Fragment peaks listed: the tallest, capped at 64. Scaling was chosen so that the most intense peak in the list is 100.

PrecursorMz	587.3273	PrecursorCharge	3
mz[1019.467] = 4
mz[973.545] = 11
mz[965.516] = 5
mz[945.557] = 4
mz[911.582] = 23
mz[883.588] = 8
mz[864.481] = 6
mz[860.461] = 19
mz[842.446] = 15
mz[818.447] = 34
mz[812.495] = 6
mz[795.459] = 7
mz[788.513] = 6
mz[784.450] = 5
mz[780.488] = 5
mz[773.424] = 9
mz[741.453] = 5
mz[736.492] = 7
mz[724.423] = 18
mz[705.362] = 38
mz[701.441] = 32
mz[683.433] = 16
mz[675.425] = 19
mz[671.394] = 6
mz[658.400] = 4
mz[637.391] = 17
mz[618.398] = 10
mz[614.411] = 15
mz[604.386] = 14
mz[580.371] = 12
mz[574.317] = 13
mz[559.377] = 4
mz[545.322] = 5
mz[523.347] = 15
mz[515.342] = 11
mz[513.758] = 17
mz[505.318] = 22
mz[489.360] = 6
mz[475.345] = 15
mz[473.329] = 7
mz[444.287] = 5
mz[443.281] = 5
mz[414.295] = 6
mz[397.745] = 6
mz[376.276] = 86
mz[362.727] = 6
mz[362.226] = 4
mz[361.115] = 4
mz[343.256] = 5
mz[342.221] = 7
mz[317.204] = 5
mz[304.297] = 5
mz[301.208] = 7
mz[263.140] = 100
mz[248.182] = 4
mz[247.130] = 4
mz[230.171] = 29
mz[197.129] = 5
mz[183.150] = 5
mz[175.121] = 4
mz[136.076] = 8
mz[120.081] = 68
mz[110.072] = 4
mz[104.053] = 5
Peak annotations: y1 = 376.276; y2 = 523.347; y3 = 580.371; y4 = 637.391; y5 = 724.423; y6 = 795.459; b1 = 317.204; b3 = 574.317; b4 = 705.362; b5 = 818.447; b6 = 965.516; Imm-M = 104.053; Imm-F = 120.081; whole tag = 230.171
Assignment: (+229.16)-SWAMLFASGGFK(+229.16) - near certain
Modifications: a TMT 6/10/11-plex tag on the N-terminus and a TMT 6/10/11-plex tag on K12
Chemical formula: C78[13C]8H128N16[15N]2O19S
Precursor error: +3.8 ppm
Intensity explained: 40%
Bond coverage: 10 of 11
From protein: Lambda-crystallin homolog (Cryl1, Q811X6)
Protein positions: 20-31
Measured neutral mass: 1758.960 Da
Order not shown by the fragments: W2-A3

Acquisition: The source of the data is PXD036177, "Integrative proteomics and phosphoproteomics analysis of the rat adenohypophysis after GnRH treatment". Organism(s): Rattus norvegicus. Recorded for this sample: material: adenohypophysis; multiplexed conditions: negative control and GnRH (gonadorelin) treated. Proteins were proteolysed with trypsin. Data were collected with HCD fragmentation on Q Exactive HF.